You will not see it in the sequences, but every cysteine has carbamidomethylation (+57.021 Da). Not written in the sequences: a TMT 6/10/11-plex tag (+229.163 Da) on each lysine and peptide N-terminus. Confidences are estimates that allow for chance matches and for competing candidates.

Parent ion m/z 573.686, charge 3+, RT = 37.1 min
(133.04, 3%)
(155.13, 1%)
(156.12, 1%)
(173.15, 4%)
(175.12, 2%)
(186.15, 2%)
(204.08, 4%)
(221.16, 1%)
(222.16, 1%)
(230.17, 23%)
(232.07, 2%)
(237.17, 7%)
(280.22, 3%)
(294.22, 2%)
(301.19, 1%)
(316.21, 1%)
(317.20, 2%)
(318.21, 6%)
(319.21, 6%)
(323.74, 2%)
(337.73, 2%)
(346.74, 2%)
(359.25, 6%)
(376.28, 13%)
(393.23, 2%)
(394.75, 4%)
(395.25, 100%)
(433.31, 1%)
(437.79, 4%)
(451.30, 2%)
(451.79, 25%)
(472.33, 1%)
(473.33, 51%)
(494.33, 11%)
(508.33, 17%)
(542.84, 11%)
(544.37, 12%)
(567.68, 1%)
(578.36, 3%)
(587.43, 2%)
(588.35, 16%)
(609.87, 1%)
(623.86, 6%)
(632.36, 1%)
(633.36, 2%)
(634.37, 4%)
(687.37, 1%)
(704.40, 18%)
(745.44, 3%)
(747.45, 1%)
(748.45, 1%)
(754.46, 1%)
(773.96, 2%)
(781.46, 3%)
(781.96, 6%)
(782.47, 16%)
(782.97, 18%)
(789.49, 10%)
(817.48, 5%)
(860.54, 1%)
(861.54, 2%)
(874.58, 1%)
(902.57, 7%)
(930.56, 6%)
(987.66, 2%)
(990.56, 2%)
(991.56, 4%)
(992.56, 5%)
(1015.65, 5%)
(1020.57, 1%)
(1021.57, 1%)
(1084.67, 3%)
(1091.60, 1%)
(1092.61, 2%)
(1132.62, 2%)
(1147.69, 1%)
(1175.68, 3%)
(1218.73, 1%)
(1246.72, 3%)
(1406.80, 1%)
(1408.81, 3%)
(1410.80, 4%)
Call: KSDLICAPK
Assignment confidence: confident
Mods: only the fixed ones
Calculated mass: 1718.0369 Da
Protein match: Coronin (Coro1c, A6J220)
Protein positions: 419-427
Taxon: Rattus norvegicus
Order not fixed by the main ion series: none
Assignments: 133.04 is immonium C(cam), 204.08 is internal-CA-CO, 230.17 is whole tag, 232.07 is internal-CA, 237.17 is y2++, 294.22 is b1++, 337.73 is b2++, 376.28 is y1, 395.25 is b3++, 451.79 is b4++, 473.33 is y2, 508.33 is b5++, 544.37 is y3, 567.68 is parent-H2O+++, 587.43 is b1, 588.35 is b6++, 623.86 is b7++, 687.37 is y4-NH3, 704.40 is y4, 789.49 is b3, 817.48 is y5, 874.58 is a4, 902.57 is b4, 930.56 is y6, 987.66 is a5, 1015.65 is b5, 1132.62 is y8, 1147.69 is a6, 1175.68 is b6, 1218.73 is a7, 1246.72 is b7

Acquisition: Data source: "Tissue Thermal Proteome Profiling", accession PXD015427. Source species: Rattus norvegicus. Thermal proteome profiling is applied to tissues from animals dosed with the histone deacetylase inhibitor panobinostat, and to whole blood, to map proteome-wide thermal stability and organ-specific target and off-target engagement. Samples heated across a temperature range are multiplexed with TMT10 labels, so each run holds several temperature points. enzyme=trypsin. Which instrument and fragmentation? Q Exactive and HCD.